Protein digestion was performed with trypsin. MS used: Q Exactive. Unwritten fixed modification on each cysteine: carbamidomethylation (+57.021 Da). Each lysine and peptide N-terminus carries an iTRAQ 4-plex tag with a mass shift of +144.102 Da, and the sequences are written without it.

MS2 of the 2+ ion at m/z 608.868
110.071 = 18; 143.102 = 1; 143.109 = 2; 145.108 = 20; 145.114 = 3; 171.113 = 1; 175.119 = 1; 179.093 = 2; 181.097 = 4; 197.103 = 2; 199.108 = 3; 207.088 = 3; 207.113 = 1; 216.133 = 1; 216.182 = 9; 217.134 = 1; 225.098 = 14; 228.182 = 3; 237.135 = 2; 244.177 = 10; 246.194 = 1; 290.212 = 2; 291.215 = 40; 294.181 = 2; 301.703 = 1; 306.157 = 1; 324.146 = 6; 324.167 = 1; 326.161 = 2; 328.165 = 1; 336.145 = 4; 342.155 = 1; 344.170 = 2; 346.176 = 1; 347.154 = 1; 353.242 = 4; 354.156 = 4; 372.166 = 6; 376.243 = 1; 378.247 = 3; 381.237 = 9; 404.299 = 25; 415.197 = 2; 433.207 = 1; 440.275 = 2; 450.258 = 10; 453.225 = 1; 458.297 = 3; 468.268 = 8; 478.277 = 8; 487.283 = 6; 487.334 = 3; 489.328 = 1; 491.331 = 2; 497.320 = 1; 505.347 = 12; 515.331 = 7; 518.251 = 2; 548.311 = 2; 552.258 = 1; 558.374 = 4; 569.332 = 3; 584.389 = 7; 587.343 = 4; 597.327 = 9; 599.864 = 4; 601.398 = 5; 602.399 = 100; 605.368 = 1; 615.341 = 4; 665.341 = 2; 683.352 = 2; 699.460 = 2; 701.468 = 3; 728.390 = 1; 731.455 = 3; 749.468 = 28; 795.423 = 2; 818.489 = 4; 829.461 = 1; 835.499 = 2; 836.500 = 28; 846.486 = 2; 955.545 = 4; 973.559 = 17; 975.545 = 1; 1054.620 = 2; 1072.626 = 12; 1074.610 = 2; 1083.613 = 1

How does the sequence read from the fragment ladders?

Precursor neutral mass is 1215.721 Da (m/z 608.868, charge state 2+).

Starting from water plus a proton (19.018), the y series reads from the C-terminus:
y1 291.215: +272.197 = K(+144.10)
y2 404.299: +113.084 = L/I
y3 505.347: +101.048 = T
y4 602.399: +97.052 = P
y5 749.468: +147.069 = F
y6 836.500: +87.032 = S
y7 973.559: +137.059 = H
Between the last y ion and the whole peptide (MH+): 243.17 = V with the terminal +144.10

b fragments, read from the N-terminus, starting with one proton (1.007):
b1 244.177: +243.170 = V with the terminal +144.10
b2 381.237: +137.060 = H
b3 468.268: +87.031 = S
b4 615.341: +147.073 = F

Assigned peptide VHSFPTLK, theoretical mass 1215.722 Da. The masses do not tell L from I, so that choice is not read from the ladders.

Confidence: secure
What each peak is: 110.071 [imm H] | 145.108 [intact tag] | 171.113 [internal PT-CO] | 181.097 [internal PT-H2O] | 197.103 [internal HS-CO] | 199.108 [internal PT] | 207.088 [internal HS-H2O] | 216.182 [a1] | 225.098 [internal HS] | 244.177 [b1] | 291.215 [y1] | 301.703 [y4²⁺] | 328.165 [internal FPT-H2O] | 346.176 [internal FPT] | 353.242 [a2] | 354.156 [internal HSF-H2O] | 372.166 [internal HSF] | 381.237 [b2] | 404.299 [y2] | 433.207 [internal SFPT] | 440.275 [a3] | 450.258 [b3-H2O] | 468.268 [b3] | 478.277 [y7-H2O²⁺] | 487.283 [y7²⁺] | 487.334 [y3-H2O] | 505.347 [y3] | 584.389 [y4-H2O] | 587.343 [a4] | 597.327 [b4-H2O] | 599.864 [precursor-H2O²⁺] | 602.399 [y4] | 615.341 [b4] | 731.455 [y5-H2O] | 749.468 [y5] | 795.423 [b6-H2O] | 818.489 [y6-H2O] | 836.500 [y6] | 955.545 [y7-H2O] | 973.559 [y7]